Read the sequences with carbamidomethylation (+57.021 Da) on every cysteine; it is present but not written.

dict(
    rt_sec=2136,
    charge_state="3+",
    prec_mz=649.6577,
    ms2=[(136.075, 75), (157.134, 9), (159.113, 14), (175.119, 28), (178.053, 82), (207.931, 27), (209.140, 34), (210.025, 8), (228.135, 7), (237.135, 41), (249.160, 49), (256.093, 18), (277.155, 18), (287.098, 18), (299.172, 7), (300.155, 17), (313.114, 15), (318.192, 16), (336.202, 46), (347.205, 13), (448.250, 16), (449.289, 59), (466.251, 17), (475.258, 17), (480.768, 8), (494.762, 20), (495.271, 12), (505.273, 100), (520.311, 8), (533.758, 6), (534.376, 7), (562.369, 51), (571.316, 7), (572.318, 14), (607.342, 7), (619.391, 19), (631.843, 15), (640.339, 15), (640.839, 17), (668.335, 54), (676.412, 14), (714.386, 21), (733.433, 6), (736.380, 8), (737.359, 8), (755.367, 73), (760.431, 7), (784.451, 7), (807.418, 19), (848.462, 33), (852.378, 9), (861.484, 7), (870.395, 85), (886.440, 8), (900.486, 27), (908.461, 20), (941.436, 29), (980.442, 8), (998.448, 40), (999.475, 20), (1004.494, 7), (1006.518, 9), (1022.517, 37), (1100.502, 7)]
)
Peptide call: HVVIIGGGDTGADSYGTATR
Confidence: near certain, 99%
Chemical formula: C82H131N25O30 | Calculated mass: 1945.9494 Da | Error: +1.0 ppm | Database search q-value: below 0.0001 | Protein match: Glutamate synthase subunit beta (RAM_11745, A0A9R0U7L4) | Precursor neutral mass: 1945.951 Da | Order taken from the database: H1-V2, A18-T19
Ions assigned: 136.075 -> imm. Y, 175.119 -> y1, 209.140 -> a2, 228.135 -> IGG internal, 237.135 -> b2, 287.098 -> GGGD internal, 318.192 -> b3-H2O, 336.202 -> b3, 347.205 -> y3, 448.250 -> y4, 449.289 -> b4, 466.251 -> b10-H2O++, 475.258 -> b10++, 494.762 -> b11-H2O++, 505.273 -> y5, 534.376 -> a5, 562.369 -> b5, 619.391 -> b6, 668.335 -> y6, 676.412 -> b7, 733.433 -> b8, 737.359 -> y7-H2O, 755.367 -> y7, 848.462 -> b9, 852.378 -> y8-H2O, 870.395 -> y8, 941.436 -> y9, 980.442 -> y10-H2O, 998.448 -> y10, 1006.518 -> b11

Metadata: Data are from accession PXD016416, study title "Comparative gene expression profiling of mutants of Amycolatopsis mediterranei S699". The sample was taken from Amycolatopsis mediterranei S699. Digestion enzyme: trypsin. These spectra were measured on Q Exactive.